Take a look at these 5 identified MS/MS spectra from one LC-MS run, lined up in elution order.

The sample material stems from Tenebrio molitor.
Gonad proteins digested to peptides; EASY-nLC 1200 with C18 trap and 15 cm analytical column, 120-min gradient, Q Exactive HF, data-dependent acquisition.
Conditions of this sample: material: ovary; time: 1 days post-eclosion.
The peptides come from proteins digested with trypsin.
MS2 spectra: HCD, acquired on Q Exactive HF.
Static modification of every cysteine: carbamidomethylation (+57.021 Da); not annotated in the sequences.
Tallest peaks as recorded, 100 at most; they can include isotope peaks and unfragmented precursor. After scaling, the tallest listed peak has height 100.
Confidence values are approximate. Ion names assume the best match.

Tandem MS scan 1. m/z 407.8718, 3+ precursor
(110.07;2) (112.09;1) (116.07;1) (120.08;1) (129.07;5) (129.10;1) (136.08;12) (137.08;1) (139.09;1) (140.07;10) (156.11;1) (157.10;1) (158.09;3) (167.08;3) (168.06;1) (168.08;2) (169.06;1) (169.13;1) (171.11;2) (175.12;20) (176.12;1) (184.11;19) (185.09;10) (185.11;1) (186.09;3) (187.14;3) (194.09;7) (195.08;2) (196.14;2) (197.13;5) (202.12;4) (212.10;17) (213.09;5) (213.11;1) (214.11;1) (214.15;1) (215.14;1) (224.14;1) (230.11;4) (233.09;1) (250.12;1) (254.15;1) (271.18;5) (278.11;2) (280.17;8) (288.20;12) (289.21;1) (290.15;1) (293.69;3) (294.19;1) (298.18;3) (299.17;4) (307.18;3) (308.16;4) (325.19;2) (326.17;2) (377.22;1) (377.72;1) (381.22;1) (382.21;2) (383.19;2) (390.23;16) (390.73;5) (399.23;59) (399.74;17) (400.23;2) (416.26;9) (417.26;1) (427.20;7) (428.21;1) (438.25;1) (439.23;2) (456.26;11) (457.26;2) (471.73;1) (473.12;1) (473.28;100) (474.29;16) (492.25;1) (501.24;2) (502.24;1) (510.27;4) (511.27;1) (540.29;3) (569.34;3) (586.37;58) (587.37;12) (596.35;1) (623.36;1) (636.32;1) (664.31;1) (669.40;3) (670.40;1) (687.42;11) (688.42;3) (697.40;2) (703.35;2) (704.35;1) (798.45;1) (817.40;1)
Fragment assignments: y1 +R (175.12), y2 +D (290.15), y3 +H (427.20), y3^2+ (214.11), y4 +I (540.29), y5 +Y (703.35), y6 +N (817.40), y1-NH3 (158.09), b2-H2O (224.14), b4-H2O (501.24), b5-H2O (664.31), a2 (214.15), a3 (377.22), imm. H (110.07), imm. R-NH3 (112.09), imm. Y (136.08), imm. Y iso1 (137.08), y1 iso1 (176.12), y3 iso1 (428.21), b4-H2O iso1 (502.24), y5 iso1 (704.35)
Peptide: QIYNYIHDR (high, 90%)

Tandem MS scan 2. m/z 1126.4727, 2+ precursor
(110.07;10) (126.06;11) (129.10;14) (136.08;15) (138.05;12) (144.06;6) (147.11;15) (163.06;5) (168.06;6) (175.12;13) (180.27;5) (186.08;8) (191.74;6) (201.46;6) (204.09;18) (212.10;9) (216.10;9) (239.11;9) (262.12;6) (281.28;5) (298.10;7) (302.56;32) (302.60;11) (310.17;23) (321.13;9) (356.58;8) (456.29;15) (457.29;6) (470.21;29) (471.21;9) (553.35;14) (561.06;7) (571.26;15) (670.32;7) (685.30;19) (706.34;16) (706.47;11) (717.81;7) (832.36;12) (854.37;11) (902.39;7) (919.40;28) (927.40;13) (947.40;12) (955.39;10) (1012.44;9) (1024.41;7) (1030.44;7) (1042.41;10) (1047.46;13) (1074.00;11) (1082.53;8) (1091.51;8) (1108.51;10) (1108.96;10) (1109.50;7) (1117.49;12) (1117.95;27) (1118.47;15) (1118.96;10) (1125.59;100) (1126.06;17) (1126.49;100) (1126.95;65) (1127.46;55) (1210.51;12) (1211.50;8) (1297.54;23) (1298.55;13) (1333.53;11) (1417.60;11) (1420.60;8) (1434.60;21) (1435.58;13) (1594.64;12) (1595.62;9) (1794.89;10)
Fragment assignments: y1 +K (147.11), y2 +Y (310.17), y3 +C (470.21), y4 +T (571.26), y5 +N (685.30), y6 +F (832.36), y7 +S (919.40), y8 +Q (1047.46), y9 +Y (1210.51), y10 +S (1297.54), y11 +H (1434.60), y11^2+ (717.81), y12 +C (1594.64), y13^2+ +L (854.37), y15^2+ +GE (947.40), b9 (955.39), b10 +S (1042.41), b12 +YQ (1333.53), b13 +S (1420.60), y1-H2O (129.10), y8-NH3 (1030.44), y11-NH3 (1417.60), b3-H2O (212.10), b10-H2O (1024.41), a9 (927.40), precursor-NH3^2+ (1117.95), int QS (216.10), int FN (262.12), int CH (298.10), imm. H (110.07), imm. Y (136.08), y3 iso1 (471.21), y9 iso1 (1211.50), y10 iso1 (1298.55)
Peptide: ASAEGELCHSYQSFNTCYK (very high, 99%)

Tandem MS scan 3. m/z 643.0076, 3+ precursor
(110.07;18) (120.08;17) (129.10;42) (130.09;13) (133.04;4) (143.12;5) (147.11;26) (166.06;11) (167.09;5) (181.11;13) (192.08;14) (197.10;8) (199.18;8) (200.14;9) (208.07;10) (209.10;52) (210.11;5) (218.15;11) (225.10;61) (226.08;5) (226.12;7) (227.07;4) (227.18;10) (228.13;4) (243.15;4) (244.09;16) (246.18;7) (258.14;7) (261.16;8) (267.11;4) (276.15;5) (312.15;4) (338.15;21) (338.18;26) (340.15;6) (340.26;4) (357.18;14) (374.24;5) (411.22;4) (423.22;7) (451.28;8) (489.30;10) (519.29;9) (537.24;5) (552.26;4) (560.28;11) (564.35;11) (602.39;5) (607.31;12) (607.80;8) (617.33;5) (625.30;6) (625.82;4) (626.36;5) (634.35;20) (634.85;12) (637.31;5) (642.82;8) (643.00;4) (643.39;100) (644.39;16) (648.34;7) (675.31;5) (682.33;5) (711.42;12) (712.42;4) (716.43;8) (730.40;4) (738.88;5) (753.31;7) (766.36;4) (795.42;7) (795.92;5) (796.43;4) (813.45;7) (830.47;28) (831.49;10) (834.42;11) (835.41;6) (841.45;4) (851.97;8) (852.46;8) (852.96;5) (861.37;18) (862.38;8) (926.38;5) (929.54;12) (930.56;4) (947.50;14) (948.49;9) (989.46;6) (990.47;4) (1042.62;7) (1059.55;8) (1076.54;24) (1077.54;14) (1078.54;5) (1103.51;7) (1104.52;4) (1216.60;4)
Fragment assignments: y1 +K (147.11), y2 +E (276.15), y3 +F (423.22), y4 +H (560.28), y5 +D (675.31), y7 +GE (861.37), y8 +K (989.46), y9 +N (1103.51), y9^2+ (552.26), y10 +L (1216.60), y11^2+ +F (682.33), y12^2+ +L (738.88), y13^2+ +L (795.42), y14^2+ +L (851.97), b2 +SH (225.10), b3 +L (338.18), b5 +LL (564.35), b6 +F (711.42), y1-H2O (129.10), y1-NH3 (130.09), y2-H2O (258.14), a2 (197.10), precursor^3+ (643.00), int LLL (340.26), int LLF (374.24), imm. H (110.07), imm. F (120.08), b6 iso1 (712.42), y13^2+ iso1 (795.92), y13^2+ iso2 (796.43), y14^2+ iso1 (852.46), y14^2+ iso2 (852.96), y7 iso1 (862.38), y8 iso1 (990.47), y9 iso1 (1104.52)
Peptide: SHLLLFLNKGEDHFEK (very high, 99%)
Further peaks fit a co-eluting peptide: QDLVNNLGTIAK [z=2] - y2 (218.15), b2 (244.09), b3 (357.18), y5 (489.30), y7 (716.43), y8 (830.47), y9 (929.54), y10 (1042.62)

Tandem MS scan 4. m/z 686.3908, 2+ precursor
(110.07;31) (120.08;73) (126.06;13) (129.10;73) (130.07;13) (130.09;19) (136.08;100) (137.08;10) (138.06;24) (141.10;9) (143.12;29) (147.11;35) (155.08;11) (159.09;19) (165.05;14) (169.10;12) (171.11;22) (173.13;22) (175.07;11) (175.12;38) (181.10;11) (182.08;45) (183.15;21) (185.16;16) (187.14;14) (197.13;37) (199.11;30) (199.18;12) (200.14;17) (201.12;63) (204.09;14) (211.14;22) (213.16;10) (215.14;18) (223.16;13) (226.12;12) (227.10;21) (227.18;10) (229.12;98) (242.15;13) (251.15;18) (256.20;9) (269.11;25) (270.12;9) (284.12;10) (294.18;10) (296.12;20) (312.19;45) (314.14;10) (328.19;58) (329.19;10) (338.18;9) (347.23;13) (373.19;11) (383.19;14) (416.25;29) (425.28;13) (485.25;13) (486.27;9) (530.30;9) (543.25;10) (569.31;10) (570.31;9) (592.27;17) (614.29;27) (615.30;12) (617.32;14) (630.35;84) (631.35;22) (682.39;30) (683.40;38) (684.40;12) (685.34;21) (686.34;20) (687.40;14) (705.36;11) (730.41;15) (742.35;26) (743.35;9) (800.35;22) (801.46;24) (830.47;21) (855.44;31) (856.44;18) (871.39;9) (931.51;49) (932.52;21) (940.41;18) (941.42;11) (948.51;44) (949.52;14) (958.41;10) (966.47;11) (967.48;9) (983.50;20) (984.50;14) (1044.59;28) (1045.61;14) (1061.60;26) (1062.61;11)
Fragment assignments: y1 +K (147.11), y3 +VT (347.23), y6 +PGE (630.35), y8 +SL (830.47), y9 +T (931.51), y10 +I (1044.59), b2 +DL (229.12), b3 +V (328.19), y1-H2O (129.10), y1-NH3 (130.09), a2 (201.12), int PGE (284.12), int PGEV (383.19), y6 iso1 (631.35), y9 iso1 (932.52)
Peptide: DLVITSLPGEVTK (very high, 99%)
Further peaks fit a co-eluting peptide: TPIIFALSNPTAK [z=2] - b2 (199.11), b3 (312.19), y4 (416.25), b4 (425.28), y5 (530.30), y6 (617.32), y7 (730.41), y9 (948.51), y10 (1061.60)

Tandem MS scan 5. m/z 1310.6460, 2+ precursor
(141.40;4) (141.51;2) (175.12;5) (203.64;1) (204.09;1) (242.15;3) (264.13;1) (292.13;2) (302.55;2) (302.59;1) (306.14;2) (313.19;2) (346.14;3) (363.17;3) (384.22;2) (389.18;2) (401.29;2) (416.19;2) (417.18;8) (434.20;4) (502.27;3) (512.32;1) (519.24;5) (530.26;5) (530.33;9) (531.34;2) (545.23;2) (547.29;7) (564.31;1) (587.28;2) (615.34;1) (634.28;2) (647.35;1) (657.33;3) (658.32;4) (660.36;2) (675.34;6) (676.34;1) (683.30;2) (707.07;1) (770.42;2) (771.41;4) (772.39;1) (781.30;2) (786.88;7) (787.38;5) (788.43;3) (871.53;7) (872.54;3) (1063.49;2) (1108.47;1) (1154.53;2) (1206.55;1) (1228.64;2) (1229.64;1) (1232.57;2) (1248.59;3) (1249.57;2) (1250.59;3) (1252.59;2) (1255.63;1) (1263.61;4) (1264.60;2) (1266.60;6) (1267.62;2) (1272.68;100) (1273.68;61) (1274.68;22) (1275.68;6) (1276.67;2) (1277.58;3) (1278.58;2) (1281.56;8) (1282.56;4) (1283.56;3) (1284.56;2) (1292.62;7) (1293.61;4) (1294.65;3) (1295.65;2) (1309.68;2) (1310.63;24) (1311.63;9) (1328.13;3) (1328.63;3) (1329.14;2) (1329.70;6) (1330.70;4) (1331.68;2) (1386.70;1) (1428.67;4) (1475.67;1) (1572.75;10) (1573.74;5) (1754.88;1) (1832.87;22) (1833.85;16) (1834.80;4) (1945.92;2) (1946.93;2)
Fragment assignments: y1 +R (175.12), y4 +SQE (519.24), y5 +D (634.28), y9 (1063.49), y11 +TV (1263.61), y13 +PD (1475.67), y14 +P (1572.75), y14^2+ (786.88), y16 +PY (1832.87), y17 +I (1945.92), b2 +QY (292.13), b3 +A (363.17), b4 +A (434.20), b5 +L (547.29), b6 +Q (675.34), b7 +I (788.43), b3-NH3 (346.14), b4-H2O (416.19), b4-NH3 (417.18), b5-NH3 (530.26), b6-H2O (657.33), b6-NH3 (658.32), b7-H2O (770.42), b7-NH3 (771.41), a2 (264.13), a6 (647.35), int YAA (306.14), int ALQ (313.19), int AALQ (384.22), b6 iso1 (676.34), y14^2+ iso1 (787.38), y11 iso1 (1264.60), y14 iso1 (1573.74), y17 iso1 (1946.93)
Peptide: QYAALQIPYPPDTVSTQIDSQER (very high, 99%)